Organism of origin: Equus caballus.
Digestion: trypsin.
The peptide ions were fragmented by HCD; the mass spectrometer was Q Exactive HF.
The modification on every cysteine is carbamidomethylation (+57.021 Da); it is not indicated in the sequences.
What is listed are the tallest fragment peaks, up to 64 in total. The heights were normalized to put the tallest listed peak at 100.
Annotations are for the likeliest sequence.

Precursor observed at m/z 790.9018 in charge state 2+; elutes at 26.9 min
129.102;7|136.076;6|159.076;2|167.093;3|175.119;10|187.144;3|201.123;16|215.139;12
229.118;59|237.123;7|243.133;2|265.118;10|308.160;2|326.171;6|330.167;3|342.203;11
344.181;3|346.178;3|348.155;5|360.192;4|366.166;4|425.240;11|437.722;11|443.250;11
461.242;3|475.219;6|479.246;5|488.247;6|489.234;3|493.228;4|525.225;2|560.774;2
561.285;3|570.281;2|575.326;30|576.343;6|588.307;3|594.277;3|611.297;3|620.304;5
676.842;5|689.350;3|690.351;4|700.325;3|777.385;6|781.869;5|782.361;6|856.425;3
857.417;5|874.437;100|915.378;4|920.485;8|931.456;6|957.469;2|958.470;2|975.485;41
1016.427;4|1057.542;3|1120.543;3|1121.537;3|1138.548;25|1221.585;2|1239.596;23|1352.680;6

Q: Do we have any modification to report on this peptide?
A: Negative.

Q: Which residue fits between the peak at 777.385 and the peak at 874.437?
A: The residue matching the gap of 97.052 is proline (P), residue mass 97.053.

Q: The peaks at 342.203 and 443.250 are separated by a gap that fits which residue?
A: Delta = 101.047; match: threonine (T) (residue mass 101.048).

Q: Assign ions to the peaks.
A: 874.437: y8 | 229.118: b2 | 975.485: y9 | 575.326: y5 | 1138.548: y10 | 1239.596: y11 | 201.123: a2 | 215.139: internal IT | 425.240: b4-18 | 342.203: b3 | 437.722: y8^2 | 443.250: b4 | 175.119: y1 | 265.118: internal TY | 237.123: internal TY-28 | 488.247: y9^2 | 326.171: internal EIT-18 | 1352.680: y12 | 136.076: immonium Y | 777.385: y7 | 479.246: y9-18^2 | 620.304: y11^2 | 676.842: y12^2 | 857.417: y8-17 | 348.155: internal TYT-18 | 690.351: y6 | 366.166: internal TYT | 344.181: internal EIT | 856.425: y8-18 | 588.307: b5-18 | 611.297: y11-18^2 | 187.144: internal IT-28 | 1121.537: y10-18 isotope | 1120.543: y10-18 | 689.350: b6-18 | 560.774: y10-18^2 | 958.470: y9-18 isotope | 957.469: y9-18 | 243.133: internal EI | 1221.585: y11-18

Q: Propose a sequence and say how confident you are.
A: VEITYTPSDGSQKR, secure

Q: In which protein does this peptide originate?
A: isocitrate dehydrogenase (NADP(+)) (IDH1, A0A9L0TM63), residues 379 to 392.

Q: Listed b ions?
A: b2, b3 and b4.